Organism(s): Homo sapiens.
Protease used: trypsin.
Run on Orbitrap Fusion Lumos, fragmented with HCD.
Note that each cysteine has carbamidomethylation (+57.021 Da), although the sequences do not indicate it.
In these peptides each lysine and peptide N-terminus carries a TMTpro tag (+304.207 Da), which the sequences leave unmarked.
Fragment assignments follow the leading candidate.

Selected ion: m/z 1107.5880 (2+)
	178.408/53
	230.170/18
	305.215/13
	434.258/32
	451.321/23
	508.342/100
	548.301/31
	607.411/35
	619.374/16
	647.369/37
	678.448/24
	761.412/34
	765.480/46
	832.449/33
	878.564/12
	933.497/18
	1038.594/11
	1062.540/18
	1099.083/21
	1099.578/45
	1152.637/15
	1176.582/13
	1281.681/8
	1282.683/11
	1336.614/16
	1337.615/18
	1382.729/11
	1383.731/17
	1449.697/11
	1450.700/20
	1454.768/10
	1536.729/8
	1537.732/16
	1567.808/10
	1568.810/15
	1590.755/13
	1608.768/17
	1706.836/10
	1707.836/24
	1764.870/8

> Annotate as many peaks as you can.
y1 +K	451.321
y2 +G	508.342
y3 +V	607.411
y4 +A	678.448
y5 +S	765.480
y6 +I	878.564
y7 +C	1038.594
y8 +N	1152.637
y9 +E	1281.681
y10 +T	1382.729
y12 +NA	1567.808
b1 +E	434.258
b2 +N	548.301
b3 +V	647.369
b4 +N	761.412
b5 +A	832.449
b6 +T	933.497
b7 +E	1062.540
b8 +N	1176.582
b9 +C	1336.614
b10 +I	1449.697
b11 +S	1536.729
b13 +AV	1706.836
b12-NH3	1590.755
a3	619.374
parent-NH3(2+)	1099.083
intact tag	305.215
parent-NH3(2+) 13C	1099.578
y9 13C	1282.683
b9 13C	1337.615
y10 13C	1383.731
y12 13C	1568.810

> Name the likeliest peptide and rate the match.
ENVNATENCISAVGK
Probability correct: 99%
Lower-ranked matches: nothing close